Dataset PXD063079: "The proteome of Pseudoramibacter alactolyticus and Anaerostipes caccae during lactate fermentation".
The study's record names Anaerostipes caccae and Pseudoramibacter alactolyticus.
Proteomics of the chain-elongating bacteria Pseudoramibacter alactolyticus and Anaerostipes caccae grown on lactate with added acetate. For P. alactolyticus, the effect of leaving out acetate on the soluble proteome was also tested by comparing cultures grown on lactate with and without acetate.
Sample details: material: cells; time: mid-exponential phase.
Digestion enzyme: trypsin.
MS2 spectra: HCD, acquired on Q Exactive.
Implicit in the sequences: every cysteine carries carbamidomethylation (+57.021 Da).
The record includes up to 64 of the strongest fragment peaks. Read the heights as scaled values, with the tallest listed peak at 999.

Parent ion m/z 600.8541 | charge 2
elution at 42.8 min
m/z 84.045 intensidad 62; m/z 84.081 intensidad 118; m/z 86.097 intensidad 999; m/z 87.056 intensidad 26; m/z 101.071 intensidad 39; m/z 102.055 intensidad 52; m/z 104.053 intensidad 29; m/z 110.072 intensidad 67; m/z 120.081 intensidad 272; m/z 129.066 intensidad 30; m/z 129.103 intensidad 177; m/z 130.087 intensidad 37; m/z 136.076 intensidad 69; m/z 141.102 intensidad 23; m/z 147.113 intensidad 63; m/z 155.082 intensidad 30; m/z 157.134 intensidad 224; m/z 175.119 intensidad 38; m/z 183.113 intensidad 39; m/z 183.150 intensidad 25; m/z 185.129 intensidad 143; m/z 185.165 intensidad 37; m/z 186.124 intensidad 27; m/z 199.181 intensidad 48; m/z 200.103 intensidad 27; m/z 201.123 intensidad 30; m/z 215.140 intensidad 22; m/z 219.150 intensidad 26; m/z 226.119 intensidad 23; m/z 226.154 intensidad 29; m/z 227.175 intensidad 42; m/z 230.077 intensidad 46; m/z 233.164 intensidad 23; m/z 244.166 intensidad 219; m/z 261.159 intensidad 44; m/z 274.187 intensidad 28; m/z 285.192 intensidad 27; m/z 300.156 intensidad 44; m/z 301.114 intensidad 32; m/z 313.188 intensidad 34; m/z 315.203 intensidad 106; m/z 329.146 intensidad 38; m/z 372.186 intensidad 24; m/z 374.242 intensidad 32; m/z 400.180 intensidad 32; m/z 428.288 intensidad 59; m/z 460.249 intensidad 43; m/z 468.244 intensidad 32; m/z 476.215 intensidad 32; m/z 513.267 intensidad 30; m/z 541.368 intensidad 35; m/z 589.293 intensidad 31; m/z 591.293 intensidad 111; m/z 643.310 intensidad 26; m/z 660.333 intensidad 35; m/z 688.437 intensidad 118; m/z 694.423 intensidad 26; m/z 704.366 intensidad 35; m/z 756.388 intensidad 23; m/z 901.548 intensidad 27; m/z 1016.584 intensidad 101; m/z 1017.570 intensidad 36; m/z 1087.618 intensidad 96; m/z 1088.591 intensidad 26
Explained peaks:
m/z 84.081: Imm-K-NH3
m/z 86.097: Imm-L/I
m/z 87.056: Imm-N
m/z 120.081: Imm-F
m/z 129.103: y1-H2O
m/z 130.087: y1-NH3
m/z 147.113: y1
m/z 157.134: a2
m/z 185.129: b2
m/z 199.181: internal IL-CO
m/z 226.154: y2-H2O
m/z 227.175: internal IL
m/z 230.077: internal DN
m/z 233.164: internal FI-CO
m/z 244.166: y2
m/z 261.159: internal FI
m/z 300.156: b3
m/z 301.114: internal ADN
m/z 315.203: y3
m/z 329.146: internal DNV
m/z 374.242: internal FIL
m/z 400.180: internal ADNV
m/z 428.288: y4
m/z 476.215: internal DNVF
m/z 513.267: b5
m/z 541.368: y5
m/z 643.310: b6-NH3
m/z 660.333: b6
m/z 688.437: y6
m/z 756.388: b7-NH3
m/z 901.548: y8
m/z 1016.584: y9
m/z 1087.618: y10
Best candidate: IADNVFILAPK
Probability: 99%
Mods: none
Elemental formula: C57H93N13O15
Calculated monoisotopic mass: 1199.6914 Da
Precursor mass error: +1.9 ppm
Explained intensity: 75%
Backbone bonds with an ion: 9 of 10
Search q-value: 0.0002
Observed mass: 1199.694 Da
Order not fixed by the main ion series: N4-V5